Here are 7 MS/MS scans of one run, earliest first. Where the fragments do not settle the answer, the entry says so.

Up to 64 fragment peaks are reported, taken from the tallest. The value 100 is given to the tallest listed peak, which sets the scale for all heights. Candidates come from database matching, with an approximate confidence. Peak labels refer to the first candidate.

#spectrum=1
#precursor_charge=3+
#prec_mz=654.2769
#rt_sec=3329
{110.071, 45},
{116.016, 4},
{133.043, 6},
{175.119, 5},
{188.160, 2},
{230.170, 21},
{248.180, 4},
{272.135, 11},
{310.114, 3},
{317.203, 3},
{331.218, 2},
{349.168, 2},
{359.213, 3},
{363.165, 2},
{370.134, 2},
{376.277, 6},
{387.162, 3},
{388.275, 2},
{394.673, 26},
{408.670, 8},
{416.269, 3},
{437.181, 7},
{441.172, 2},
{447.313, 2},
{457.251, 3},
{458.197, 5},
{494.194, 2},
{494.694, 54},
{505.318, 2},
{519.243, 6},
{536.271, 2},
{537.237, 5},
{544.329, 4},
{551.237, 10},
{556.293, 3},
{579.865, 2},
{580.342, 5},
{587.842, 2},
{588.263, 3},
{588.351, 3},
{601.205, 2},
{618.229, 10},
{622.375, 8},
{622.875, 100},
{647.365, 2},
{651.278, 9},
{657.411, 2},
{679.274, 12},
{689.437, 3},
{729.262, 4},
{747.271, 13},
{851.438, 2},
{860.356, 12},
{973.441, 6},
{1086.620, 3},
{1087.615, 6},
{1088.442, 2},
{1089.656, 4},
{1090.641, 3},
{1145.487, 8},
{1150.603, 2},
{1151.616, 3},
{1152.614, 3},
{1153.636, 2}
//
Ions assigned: 175.119: y1 +R, 272.135: y2 +D[Dehydrated], 387.162: y3 +D, 458.197: y4 +A, 618.229: y5 +C[Carbamidomethyl], 747.271: y6 +E, 860.356: y7 +L, 973.441: y8 +L, 1145.487: y10 +GD, 359.213: b1 +[TMT6plex]-E, 519.243: b2 +C[Carbamidomethyl], 679.274: b3 +C[Carbamidomethyl], 408.670: b4++ +H, 437.181: b5++ +G, 494.694: b6++ +D, 551.237: b7++ +L, 370.134: y3-NH3, 441.172: y4-NH3, 601.205: y5-NH3, 729.262: y6-H2O, 331.218: a1, 651.278: a3, 310.114: internal HGD, 110.071: immonium H, 133.043: immonium C(cam), 230.170: cleaved tag
Candidate peptides: {"[TMT6plex]-EC[Carbamidomethyl]C[Carbamidomethyl]HGDLLEC[Carbamidomethyl]ADD[Dehydrated]R": "fair", "[TMT6plex]-EC[Carbamidomethyl]C[Carbamidomethyl]HGDLLEC[Carbamidomethyl]AD[Dehydrated]DR": "speculative"}
The fragments leave the site open.
Measured neutral mass: 1959.809 Da

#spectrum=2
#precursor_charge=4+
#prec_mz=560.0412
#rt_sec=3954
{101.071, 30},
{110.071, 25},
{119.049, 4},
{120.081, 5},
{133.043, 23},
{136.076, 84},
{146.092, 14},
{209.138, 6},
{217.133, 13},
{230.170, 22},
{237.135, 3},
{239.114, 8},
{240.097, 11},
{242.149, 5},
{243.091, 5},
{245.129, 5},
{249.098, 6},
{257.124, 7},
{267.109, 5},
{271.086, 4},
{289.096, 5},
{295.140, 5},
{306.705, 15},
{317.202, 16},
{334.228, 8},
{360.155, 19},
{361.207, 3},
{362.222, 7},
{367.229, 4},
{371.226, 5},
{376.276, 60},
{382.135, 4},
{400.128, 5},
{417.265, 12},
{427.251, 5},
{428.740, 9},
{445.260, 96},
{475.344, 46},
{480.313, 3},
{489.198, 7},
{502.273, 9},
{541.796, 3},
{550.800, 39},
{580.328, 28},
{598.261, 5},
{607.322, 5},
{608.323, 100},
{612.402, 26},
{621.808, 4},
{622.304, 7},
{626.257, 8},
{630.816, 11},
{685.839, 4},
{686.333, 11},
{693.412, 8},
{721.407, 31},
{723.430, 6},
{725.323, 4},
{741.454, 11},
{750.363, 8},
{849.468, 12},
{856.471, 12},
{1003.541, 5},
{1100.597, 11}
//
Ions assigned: 376.276: y1 +K[TMT6plex], 475.344: y2 +V, 612.402: y3 +H, 306.705: y3++, 371.226: y4++ +E, 856.471: y5 +D, 428.740: y5++, 1003.541: y6 +F, 502.273: y6++, 1100.597: y7 +P, 550.800: y7++, 630.816: y8++ +C[Carbamidomethyl], 317.202: b1 +[TMT6plex]-S, 445.260: b2 +Q, 608.323: b3 +Y, 721.407: b4 +L, 849.468: b5 +Q, 723.430: y4-H2O, 362.222: y4-H2O++, 541.796: y7-H2O++, 621.808: y8-H2O++, 622.304: y8-NH3++, 685.839: y9-H2O++, 686.333: y9-NH3++, 750.363: y10-NH3++, 427.251: b2-H2O, 417.265: a2, 580.328: a3, 693.412: a4, 209.138: internal HV-CO, 217.133: internal PF-CO, 237.135: internal HV, 239.114: internal EH-CO, 242.149: internal LQ, 245.129: internal PF, 249.098: internal EH-H2O, 257.124: internal QQ, 267.109: internal EH, 289.096: internal QC[Carbamidomethyl], 360.155: internal PFD, 382.135: internal DEH, 489.198: internal PFDE, 626.257: internal PFDEH, 725.323: internal PFDEHV, 101.071: immonium Q, 110.071: immonium H, 120.081: immonium F, 133.043: immonium C(cam), 136.076: immonium Y, 230.170: cleaved tag
Candidate peptides: {"[TMT6plex]-SQYLQQC[Carbamidomethyl]PFDEHVK[TMT6plex]": "firm"}
PTMs: a TMT 6/10/11-plex tag on the N-terminus, carbamidomethylation on C7 and a TMT 6/10/11-plex tag on K14
Explained intensity: 91%
Bonds covered: 13 of 13
Protein's organism: Bos taurus
Measured neutral mass: 2236.136 Da
Order not fixed by the main ion series: none

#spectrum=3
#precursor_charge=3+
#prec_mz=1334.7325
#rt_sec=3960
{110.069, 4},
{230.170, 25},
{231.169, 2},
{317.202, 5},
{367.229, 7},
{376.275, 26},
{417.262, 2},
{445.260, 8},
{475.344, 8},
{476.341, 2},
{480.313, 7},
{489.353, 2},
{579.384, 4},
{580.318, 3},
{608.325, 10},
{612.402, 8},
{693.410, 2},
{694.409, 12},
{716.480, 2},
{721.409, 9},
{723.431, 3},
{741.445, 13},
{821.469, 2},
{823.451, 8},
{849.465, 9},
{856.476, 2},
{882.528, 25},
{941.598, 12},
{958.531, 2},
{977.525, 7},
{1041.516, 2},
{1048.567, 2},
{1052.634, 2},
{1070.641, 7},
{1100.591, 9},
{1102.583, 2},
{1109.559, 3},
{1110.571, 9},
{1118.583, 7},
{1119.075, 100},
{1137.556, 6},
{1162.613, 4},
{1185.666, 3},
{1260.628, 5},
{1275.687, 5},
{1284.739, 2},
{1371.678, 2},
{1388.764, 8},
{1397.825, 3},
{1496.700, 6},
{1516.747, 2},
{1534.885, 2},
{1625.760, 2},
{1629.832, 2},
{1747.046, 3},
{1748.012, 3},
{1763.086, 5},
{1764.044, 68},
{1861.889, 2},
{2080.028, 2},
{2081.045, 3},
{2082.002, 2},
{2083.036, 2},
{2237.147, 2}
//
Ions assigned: 376.275: y1 +K[TMT6plex], 489.353: y2 +I, 716.480: y4 +NL, 941.598: y6 +PQ, 1070.641: y7 +E, 1185.666: y8 +D, 1284.739: y9 +V, 1397.825: y10 +L, 1534.885: y11 +H, 1052.634: y7-H2O, 317.202: a1, 110.069: immonium H, 230.170: cleaved tag
Candidate peptides: {"[TMT6plex]-DDPHAC[Carbamidomethyl]YSTVFDK[TMT6plex]LK[TMT6plex]HLVDEPQNLIK[TMT6plex] with an M+3 precursor": "good"}
PTMs: a TMT 6/10/11-plex tag on the N-terminus, carbamidomethylation on C6, a TMT 6/10/11-plex tag on K13, a TMT 6/10/11-plex tag on K15 and a TMT 6/10/11-plex tag on K26
Explained intensity: 18%
Bonds covered: 9 of 25
Protein's organism: Bos taurus
Measured neutral mass: 4001.176 Da (M+3 peak)
Order not fixed by the main ion series: D1-K15, P21-Q22, N23-L24

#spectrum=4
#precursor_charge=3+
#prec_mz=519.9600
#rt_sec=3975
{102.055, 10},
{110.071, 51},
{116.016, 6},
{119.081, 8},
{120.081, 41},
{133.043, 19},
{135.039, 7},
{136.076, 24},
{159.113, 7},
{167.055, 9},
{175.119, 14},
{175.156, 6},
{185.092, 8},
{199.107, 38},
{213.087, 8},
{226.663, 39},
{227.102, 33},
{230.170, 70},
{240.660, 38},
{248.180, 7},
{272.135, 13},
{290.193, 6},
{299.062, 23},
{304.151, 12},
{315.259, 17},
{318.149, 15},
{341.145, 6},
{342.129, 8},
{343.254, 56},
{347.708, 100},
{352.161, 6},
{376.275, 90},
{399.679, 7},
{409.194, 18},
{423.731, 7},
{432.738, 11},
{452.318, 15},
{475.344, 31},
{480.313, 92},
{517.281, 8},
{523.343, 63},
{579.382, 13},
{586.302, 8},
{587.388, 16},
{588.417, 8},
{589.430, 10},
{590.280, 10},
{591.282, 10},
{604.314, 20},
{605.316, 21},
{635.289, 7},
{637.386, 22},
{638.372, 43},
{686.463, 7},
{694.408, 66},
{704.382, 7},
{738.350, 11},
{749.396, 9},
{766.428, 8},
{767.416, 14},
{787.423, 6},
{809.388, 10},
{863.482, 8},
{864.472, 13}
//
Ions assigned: 376.275: y1 +K[TMT6plex], 523.343: y2 +F, 638.372: y3 +N[Deamidated], 767.416: y4 +E, 864.472: y5 +P, 432.738: y5++, 343.254: b1 +[TMT6plex]-L, 480.313: b2 +H, 240.660: b2++, 579.382: b3 +V, 290.193: b3++, 694.408: b4 +D, 347.708: b4++, 749.396: y4-H2O, 423.731: y5-H2O++, 315.259: a1, 452.318: a2, 185.092: internal DP-CO, 199.107: internal PE-CO, 213.087: internal DP, 227.102: internal PE, 342.129: internal DPE, 352.161: internal HVD, 102.055: immonium E, 110.071: immonium H, 120.081: immonium F, 230.170: cleaved tag
Candidate peptides: {"[TMT6plex]-LHVDPEN[Deamidated]FK[TMT6plex]": "firm"}
PTMs: a TMT 6/10/11-plex tag on the N-terminus, deamidation on N7 and a TMT 6/10/11-plex tag on K9
Explained intensity: 66%
Bonds covered: 8 of 8
Protein's organism: Bos taurus
Measured neutral mass: 1556.858 Da
Order not fixed by the main ion series: none

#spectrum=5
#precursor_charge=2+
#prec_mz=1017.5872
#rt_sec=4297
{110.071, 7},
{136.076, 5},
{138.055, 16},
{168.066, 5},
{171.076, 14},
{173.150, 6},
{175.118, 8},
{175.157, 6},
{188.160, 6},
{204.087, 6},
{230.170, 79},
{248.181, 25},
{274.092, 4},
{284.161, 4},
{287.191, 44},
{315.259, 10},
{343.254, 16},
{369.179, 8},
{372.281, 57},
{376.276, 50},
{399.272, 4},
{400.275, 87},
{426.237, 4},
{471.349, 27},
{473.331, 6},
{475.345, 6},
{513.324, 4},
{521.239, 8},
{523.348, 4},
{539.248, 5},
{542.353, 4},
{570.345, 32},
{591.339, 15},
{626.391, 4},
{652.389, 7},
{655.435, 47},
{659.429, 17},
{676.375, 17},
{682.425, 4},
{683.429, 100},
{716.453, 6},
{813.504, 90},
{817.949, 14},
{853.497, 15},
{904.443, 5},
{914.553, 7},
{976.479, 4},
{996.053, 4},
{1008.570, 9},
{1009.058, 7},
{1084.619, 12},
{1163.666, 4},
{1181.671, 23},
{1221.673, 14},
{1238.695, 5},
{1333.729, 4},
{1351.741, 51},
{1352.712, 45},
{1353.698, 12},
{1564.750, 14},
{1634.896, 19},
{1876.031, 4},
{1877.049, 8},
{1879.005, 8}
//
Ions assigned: 376.276: y1 +K[TMT6plex], 475.345: y2 +V, 659.429: y4 +PS, 716.453: y5 +G, 813.504: y6 +P, 914.553: y7 +T, 1084.619: y9 +P[Oxidation]G, 1181.671: y10 +P, 591.339: y10++, 1238.695: y11 +G, 1351.741: y12 +P[Oxidation], 676.375: y12++, 1634.896: y15 +P[Oxidation]GL, 817.949: y15++, 287.191: b1 +[TMT6plex]-G, 400.275: b2 +I, 513.324: b3 +P[Oxidation], 570.345: b4 +G, 683.429: b5 +L, 853.497: b7 +P[Oxidation]G, 1221.673: b11, 1163.666: y10-H2O, 1333.729: y12-H2O, 372.281: a2, 542.353: a4, 655.435: a5, 171.076: internal P[Oxidation]G, 284.161: internal IP[Oxidation]G, 369.179: internal PP[Oxidation]GT, 539.248: internal P[Oxidation]GPP[Oxidation]GT, 230.170: cleaved tag
Candidate peptides: {"[TMT6plex]-GIP[Oxidation]GLP[Oxidation]GPP[Oxidation]GTPGPSVK[TMT6plex]": "fair"}
Measured neutral mass: 2033.160 Da

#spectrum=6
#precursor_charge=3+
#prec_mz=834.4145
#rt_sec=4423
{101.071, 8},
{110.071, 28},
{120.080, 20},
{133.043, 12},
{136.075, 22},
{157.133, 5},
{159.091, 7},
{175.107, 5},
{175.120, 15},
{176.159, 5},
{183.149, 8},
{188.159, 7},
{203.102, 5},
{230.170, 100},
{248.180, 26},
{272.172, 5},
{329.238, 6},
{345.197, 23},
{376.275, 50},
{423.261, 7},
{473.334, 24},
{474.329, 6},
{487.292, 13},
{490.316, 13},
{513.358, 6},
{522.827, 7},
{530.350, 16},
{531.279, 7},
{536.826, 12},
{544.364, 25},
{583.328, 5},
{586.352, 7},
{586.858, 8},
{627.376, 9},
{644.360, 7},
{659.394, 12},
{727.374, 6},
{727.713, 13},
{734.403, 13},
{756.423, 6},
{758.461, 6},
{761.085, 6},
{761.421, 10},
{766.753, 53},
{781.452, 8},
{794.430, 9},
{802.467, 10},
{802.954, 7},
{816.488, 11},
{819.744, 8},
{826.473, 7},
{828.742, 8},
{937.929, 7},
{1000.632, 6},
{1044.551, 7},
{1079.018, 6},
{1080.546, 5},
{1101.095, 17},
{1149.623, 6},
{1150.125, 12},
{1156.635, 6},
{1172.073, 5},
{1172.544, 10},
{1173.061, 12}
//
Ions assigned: 376.275: y1 +K[TMT6plex], 490.316: y2 +N, 627.376: y3 +H, 1079.018: y15++, 345.197: b1 +[TMT6plex]-D, 531.279: b2 +W, 644.360: b3 +L, 828.742: p-NH3+++, 101.071: immonium Q, 110.071: immonium H, 133.043: immonium C(cam), 136.075: immonium Y, 159.091: immonium W, 230.170: cleaved tag
Candidate peptides: {"[TMT6plex]-DWLSQNVYTC[Carbamidomethyl]QVEHNK[TMT6plex], carrying a sodium ion in place of a proton (+21.982 Da) at an undetermined site": "tentative"}
Measured neutral mass: 2500.222 Da

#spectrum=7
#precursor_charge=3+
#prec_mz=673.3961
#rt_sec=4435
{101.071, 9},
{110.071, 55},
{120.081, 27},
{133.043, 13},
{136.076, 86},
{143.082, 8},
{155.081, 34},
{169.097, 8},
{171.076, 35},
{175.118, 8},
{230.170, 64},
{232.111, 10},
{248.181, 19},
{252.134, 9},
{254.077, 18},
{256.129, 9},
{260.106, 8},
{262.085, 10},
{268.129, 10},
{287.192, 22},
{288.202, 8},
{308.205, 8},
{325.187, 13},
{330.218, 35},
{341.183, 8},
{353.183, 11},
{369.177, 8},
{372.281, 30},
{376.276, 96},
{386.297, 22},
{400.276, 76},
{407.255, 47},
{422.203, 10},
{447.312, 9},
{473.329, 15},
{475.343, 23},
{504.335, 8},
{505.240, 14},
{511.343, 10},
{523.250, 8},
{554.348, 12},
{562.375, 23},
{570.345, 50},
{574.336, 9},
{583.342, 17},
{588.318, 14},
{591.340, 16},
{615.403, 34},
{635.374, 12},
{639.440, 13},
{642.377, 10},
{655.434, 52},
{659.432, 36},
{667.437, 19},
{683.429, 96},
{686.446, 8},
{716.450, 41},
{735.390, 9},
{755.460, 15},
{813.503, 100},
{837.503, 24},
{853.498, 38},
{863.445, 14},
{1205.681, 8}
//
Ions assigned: 376.276: y1 +K[TMT6plex], 475.343: y2 +V, 562.375: y3 +S, 659.432: y4 +P, 330.218: y4++, 716.450: y5 +G, 813.503: y6 +P, 407.255: y6++, 583.342: y10++, 287.192: b1 +[TMT6plex]-G, 400.276: b2 +I, 570.345: b4 +P[Oxidation]G, 683.429: b5 +L, 853.498: b7 +P[Oxidation]G, 1205.681: b11, 574.336: y10-H2O++, 372.281: a2, 655.434: a5, 143.082: internal P[Oxidation]G-CO, 155.081: internal GP, 171.076: internal P[Oxidation]G, 252.134: internal GPP, 256.129: internal PGT, 268.129: internal P[Oxidation]GP, 341.183: internal GLP[Oxidation]G, 353.183: internal PPGT, 422.203: internal P[Oxidation]GPPG, 523.250: internal P[Oxidation]GPPGT, 230.170: cleaved tag
Candidate peptides: {"[TMT6plex]-GIP[Oxidation]GLP[Oxidation]GPPGTPGPSVK[TMT6plex]": "tentative", "[TMT6plex]-GIP[Oxidation]GLPGPP[Oxidation]GTPGPSVK[TMT6plex]": "speculative"}
The fragments leave the site open.
Measured neutral mass: 2017.166 Da

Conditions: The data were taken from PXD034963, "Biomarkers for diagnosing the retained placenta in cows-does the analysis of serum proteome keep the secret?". Species sampled: Bos taurus. The study asked whether the serum proteome of dairy cows reveals biomarkers of retained placenta. Serum collected 12-24 h after calving from 9 cows with retained placenta and 6 with physiologic puerperium was compared by TMT-labelled LC-MS/MS, with each run holding five samples plus a pooled internal standard. Serum proteins (35 µg) reduced with DTT, alkylated with iodoacetamide, acetone-precipitated, trypsin-digested, TMT sixplex labelled with pooled internal standard; nanoLC on C18 50 cm column, 120 min gradient, Q Exactive DDA. Conditions of this sample: material: serum; time: 12-24 h after calving; mixed groups: retained placenta and physiologic puerperium samples plus pooled internal standard. Digest: trypsin. Analysis was carried out on Q Exactive.